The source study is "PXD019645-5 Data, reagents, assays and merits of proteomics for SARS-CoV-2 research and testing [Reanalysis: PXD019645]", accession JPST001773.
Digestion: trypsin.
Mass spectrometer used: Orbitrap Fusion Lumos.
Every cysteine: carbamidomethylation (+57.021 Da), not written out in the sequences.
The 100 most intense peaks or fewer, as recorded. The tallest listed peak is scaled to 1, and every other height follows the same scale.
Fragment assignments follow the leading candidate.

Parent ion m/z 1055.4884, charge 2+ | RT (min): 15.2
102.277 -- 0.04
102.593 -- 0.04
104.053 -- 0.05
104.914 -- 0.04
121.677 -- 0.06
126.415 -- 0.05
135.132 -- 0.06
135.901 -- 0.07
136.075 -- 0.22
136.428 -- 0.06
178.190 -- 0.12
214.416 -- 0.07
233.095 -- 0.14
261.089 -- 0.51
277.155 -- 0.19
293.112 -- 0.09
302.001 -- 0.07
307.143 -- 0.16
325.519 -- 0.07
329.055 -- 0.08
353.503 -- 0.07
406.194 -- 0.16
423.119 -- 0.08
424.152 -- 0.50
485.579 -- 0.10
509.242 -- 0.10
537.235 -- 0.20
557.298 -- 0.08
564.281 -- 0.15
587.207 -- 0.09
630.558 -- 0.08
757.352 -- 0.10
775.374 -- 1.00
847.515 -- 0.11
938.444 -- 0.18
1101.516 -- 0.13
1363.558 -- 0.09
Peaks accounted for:
307.143,y2 +CK
564.281,y5 +GSL
775.374,y7 +PN
938.444,y8 +Y
261.089,b2 +ME
424.152,b3 +Y
537.235,b4 +L
233.095,a2
509.242,a4
277.155,int YL
293.112,int EY
406.194,int EYL
104.053,imm M
136.075,imm Y
Putative peptide: MEYLLVMEYYPNGSLCK, probability 99%
Precursor mass error: +0.1 ppm | Share of listed intensity explained: 68% | Bond coverage: 7 of 16 | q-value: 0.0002 | Order taken from the database: M1-E2, L5-Y9, P11-N12, G13-L15, C16-K17